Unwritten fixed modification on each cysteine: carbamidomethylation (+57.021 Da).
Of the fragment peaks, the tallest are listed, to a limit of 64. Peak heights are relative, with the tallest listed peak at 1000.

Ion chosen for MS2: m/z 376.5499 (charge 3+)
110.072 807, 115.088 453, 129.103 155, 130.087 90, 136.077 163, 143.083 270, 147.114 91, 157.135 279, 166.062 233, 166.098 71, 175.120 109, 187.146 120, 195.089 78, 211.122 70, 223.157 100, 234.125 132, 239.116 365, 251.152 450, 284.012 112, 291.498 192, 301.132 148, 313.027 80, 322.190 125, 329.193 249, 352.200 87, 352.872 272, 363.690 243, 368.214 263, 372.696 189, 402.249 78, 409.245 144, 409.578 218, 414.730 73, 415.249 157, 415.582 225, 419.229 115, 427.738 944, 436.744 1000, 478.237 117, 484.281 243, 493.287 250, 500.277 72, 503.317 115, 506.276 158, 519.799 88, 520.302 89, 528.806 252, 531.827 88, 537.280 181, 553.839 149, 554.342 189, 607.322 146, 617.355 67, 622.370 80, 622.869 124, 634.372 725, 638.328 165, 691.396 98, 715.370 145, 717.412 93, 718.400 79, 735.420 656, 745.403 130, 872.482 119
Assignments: 110.07 imm. H, 115.09 a(2), 129.10 y(1)-H2O, 130.09 y(1)-NH3, 143.08 b(2), 147.11 y(1), 211.12 internal HT-CO, 223.16 internal IH-CO, 239.12 internal HT, 251.15 internal IH, 291.50 y(7)^3, 322.19 internal AIH, 329.19 y(8)^3, 352.20 internal IHT, 352.87 y(9)^3, 368.21 y(6)^2, 427.74 y(7)-H2O^2, 436.74 y(7)^2, 484.28 y(8)-H2O^2, 493.29 y(8)^2, 519.80 y(9)-H2O^2, 520.30 y(9)-H2O^2 13C, 528.81 y(9)^2, 634.37 y(5), 717.41 y(6)-H2O, 718.40 y(6)-NH3, 735.42 y(6), 872.48 y(7)
Best match: AAIHTPRFSK - very high, 99%
Elemental formula: C51H82N16O13
Theoretical neutral mass: 1126.6247 Da
Mass error: +2.8 ppm
Explained intensity: 63%
Bond coverage: 6 of 9

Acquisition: The specimen is from Homo sapiens. Digest: trypsin. Peptide fragmentation: HCD.